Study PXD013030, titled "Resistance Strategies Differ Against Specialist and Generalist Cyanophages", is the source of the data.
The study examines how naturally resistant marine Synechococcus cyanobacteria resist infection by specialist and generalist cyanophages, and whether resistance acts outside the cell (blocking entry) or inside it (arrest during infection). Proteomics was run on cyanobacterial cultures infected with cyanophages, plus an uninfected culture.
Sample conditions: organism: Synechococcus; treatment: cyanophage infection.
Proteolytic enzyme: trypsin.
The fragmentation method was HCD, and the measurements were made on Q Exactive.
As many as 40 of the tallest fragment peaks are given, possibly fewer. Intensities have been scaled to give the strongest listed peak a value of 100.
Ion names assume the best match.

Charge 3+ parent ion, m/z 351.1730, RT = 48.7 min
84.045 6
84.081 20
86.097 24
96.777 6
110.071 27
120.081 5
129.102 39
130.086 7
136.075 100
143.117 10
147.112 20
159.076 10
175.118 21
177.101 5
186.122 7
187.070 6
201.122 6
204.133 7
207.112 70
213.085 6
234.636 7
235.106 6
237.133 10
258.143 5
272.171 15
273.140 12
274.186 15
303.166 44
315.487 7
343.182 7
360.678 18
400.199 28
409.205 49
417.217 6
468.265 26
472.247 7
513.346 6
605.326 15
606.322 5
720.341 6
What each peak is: {"y1 +R": 175.118, "y2 +V": 274.186, "y3 +H(+57.02)": 468.265, "y3^2+": 234.636, "y4 +H": 605.326, "y4^2+": 303.166, "y5^2+ +D": 360.678, "y6^2+ +P": 409.205, "y6^3+": 273.140, "b2 +AY": 235.106, "y6-H2O^2+": 400.199, "a2": 207.112, "internal PD": 213.085, "imm H": 110.071, "imm Y": 136.075}
Candidate: AYPDHH(+57.02)VR
Assignment confidence: fairly high
Molecular formula: C46H66N16O13
Monoisotopic mass: 1050.4995 Da
Mass error: -2.2 ppm
Intensity explained: 64%
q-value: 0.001